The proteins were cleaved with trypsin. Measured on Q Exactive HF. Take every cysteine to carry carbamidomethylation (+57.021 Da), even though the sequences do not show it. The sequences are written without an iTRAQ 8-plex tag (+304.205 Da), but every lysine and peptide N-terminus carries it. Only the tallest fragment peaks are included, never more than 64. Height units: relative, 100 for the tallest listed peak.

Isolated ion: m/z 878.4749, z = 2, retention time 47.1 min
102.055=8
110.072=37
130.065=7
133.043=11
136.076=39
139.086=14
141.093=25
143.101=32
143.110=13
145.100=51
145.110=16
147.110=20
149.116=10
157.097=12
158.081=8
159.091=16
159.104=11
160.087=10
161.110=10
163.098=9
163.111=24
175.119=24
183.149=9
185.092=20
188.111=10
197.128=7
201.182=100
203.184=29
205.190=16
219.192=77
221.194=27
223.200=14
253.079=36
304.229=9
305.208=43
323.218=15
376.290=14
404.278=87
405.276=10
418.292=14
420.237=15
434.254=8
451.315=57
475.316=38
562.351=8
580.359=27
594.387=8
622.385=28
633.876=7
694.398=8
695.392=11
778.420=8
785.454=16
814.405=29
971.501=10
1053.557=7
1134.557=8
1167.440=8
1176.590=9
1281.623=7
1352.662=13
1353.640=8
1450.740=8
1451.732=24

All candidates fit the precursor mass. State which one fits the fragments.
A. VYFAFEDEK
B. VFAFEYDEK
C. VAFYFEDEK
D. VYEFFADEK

C.

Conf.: 99%
Annotation:
404.278,b(1)
451.315,y(1)
136.076,Imm-Y
475.316,b(2)
622.385,b(3)
580.359,y(2)
785.454,b(4)
376.290,a(1)
1352.662,y(8)
695.392,y(3)
971.501,y(5)
1176.590,b(7)
562.351,y(2)-H2O
1134.557,y(6)
594.387,a(3)
102.055,Imm-E
1281.623,y(7)